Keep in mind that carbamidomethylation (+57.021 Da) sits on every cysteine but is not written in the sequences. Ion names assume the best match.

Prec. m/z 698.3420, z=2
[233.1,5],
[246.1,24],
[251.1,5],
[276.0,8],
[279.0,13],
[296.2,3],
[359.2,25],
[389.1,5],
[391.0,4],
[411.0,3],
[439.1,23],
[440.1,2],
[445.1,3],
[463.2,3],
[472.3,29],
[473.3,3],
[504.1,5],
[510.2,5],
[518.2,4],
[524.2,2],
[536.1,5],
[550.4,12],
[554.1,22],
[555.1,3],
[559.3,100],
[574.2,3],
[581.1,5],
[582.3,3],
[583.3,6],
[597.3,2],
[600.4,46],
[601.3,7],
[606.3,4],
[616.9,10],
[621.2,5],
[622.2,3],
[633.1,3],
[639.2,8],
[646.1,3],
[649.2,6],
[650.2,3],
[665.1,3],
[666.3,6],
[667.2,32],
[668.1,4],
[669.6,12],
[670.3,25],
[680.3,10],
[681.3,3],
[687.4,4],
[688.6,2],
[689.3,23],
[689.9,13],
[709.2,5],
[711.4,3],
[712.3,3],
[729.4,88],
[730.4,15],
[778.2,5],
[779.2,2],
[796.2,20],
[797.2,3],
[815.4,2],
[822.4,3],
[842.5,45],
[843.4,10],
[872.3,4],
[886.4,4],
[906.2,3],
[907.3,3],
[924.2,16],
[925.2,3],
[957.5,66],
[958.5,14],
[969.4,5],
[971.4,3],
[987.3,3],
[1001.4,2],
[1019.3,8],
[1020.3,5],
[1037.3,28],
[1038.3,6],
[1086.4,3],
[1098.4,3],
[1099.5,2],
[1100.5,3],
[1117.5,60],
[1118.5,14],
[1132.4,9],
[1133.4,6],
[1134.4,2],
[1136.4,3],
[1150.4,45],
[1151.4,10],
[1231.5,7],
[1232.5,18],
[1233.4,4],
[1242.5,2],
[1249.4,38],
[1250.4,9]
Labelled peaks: 559.3 y9^2+, 729.4 y6, 957.5 y8, 1117.5 y9, 600.4 y5, 1150.4 b9, 842.5 y7, 1249.4 b10, 667.2 b5, 472.3 y4, 1037.3 b8, 359.2 y3, 246.1 y2, 689.3 precursor-H2O^2+, 439.1 b3, 554.1 b4, 796.2 b6, 1232.5 y10 or b10-NH3, 924.2 b7, 730.4 y6 M+1, 958.5 y8 M+1, 1118.5 y9 M+1, 279.0 b2, 550.4 y9-H2O^2+, 1151.4 b9 M+1, 616.9 y10^2+, 843.4 y7 M+1, 1132.4 b9-H2O, 1250.4 b10 M+1, 639.2 a5, 1019.3 b8-H2O, 601.3 y5 M+1, 1231.5 b10-H2O, 1038.3 b8 M+1, 583.3 y5-NH3, 649.2 b5-H2O, 536.1 b4-H2O, 778.2 b6-H2O, 251.1 a2, 668.1 b5 M+1, 906.2 b7-H2O, 1100.5 y9-NH3, 473.3 y4 M+1, 555.1 b4 M+1, 411.0 a3, 797.2 b6 M+1, 925.2 b7 M+1, 650.2 b5-H2O M+1, 711.4 y6-H2O, 440.1 b3 M+1, 779.2 b6-H2O M+1
Match: YDCDLEQLIVK
Certainty: 0.99
Alternative assignments: none
Elemental formula: C61H98N14O21S
Calculated mass: 1394.6752 Da
Precursor mass error: -4.1 ppm
Matched intensity: 81%
Backbone bonds with an ion: 10 of 10
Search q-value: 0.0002
Observed mass: 1394.669 Da
Stretches of unproven order: none

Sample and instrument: Experimental condition: run type: standard; material: synthetic tryptic peptide pool. Run on Orbitrap Fusion ETD, fragmented with CID. Fragment tolerance: 0.5 m/z. The peptides are synthetic standards.